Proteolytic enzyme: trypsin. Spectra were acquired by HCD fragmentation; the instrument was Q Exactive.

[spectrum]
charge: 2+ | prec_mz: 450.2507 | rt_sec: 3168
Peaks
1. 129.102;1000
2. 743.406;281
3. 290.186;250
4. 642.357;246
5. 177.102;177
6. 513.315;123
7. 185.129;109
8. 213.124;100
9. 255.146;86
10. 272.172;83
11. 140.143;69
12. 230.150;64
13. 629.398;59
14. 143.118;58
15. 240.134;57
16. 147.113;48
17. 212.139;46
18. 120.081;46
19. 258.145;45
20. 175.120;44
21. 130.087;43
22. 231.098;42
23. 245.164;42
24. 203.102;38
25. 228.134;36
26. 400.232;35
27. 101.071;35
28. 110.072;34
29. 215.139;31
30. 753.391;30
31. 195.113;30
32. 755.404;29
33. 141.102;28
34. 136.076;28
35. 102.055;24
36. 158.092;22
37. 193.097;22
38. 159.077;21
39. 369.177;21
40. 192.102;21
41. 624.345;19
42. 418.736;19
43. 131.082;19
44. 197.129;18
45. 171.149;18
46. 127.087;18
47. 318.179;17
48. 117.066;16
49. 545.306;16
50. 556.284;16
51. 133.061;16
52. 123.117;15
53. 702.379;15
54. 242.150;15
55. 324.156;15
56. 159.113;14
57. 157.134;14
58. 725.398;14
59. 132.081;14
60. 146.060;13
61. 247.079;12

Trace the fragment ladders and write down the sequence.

Neutral precursor mass: 898.487 Da, from m/z 450.2507 at charge 2+.

From a start of water plus a proton (19.018), the y ions read from the C-terminal end:
y1 175.120: +156.102 = R
y2 272.172: +97.052 = P
y3 400.232: +128.060 = Q
y4 513.315: +113.083 = L/I
y5 642.357: +129.042 = E
y6 743.406: +101.049 = T
Final y -> MH+: 156.09 = V with the terminal +57.02

The peptide assignment is (+57.02)-VTELQPR, for which the calculated mass is 898.487 Da. The mass differences alone cannot distinguish L from I.

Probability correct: 0.85
Ions assigned: 101.071 is imm(Q); 102.055 is imm(E); 129.102 is a1; 158.092 is y1-NH3; 175.120 is y1; 203.102 is TE-CO internal; 230.150 is a2; 231.098 is TE internal; 240.134 is b2-H2O; 242.150 is LQ internal; 255.146 is y2-NH3; 258.145 is b2; 272.172 is y2; 369.177 is b3-H2O; 400.232 is y3; 513.315 is y4; 624.345 is y5-H2O; 642.357 is y5; 725.398 is y6-H2O; 743.406 is y6